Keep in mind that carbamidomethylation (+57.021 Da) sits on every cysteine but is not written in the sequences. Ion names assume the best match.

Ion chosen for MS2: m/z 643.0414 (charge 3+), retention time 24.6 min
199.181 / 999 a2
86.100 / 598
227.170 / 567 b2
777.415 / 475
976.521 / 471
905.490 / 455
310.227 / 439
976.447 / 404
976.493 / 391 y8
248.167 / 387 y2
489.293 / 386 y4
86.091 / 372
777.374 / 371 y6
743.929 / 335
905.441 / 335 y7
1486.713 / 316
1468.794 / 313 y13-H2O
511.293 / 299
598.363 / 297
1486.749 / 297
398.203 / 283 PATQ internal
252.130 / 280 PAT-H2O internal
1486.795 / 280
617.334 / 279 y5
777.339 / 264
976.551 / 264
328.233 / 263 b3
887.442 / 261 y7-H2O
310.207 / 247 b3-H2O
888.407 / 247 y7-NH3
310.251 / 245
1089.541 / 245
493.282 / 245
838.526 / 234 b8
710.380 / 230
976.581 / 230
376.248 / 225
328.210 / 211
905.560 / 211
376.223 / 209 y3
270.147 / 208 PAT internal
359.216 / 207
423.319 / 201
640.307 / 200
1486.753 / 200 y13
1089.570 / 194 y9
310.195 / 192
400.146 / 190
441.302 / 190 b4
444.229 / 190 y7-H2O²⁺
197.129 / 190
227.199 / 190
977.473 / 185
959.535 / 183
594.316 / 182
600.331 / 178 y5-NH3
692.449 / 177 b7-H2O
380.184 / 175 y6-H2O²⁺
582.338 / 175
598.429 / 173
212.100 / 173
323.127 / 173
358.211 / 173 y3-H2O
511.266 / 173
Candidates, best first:
1) IITIPATQLAQCQLQTK, probability 0.99
Theoretical neutral mass: 1926.0608 Da
Precursor error: +21.5 ppm
Bonds covered: 11 of 16
Residues the ladder does not order: P5-Q8, T16-K17

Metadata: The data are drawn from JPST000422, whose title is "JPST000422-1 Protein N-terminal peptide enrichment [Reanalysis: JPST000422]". Development of CHAMP, a method enriching protein N-terminal peptides by TrypN digestion followed by strong cation exchange chromatography without chemical derivatization. These runs are gradient SCX fractions of TrypN-digested HEK293T cell lysate peptides, each analysed by nanoLC-MS/MS to map where N-terminal and internal peptides elute. Experimental condition: run type: fraction series; organism: Homo sapiens; strain: HEK293T; material: cells; extract: TrypN digest, SCX salt gradient fractionation; fraction: SCX fraction 16. Cleavage enzyme: trypsin. The spectra were recorded on Orbitrap Fusion Lumos.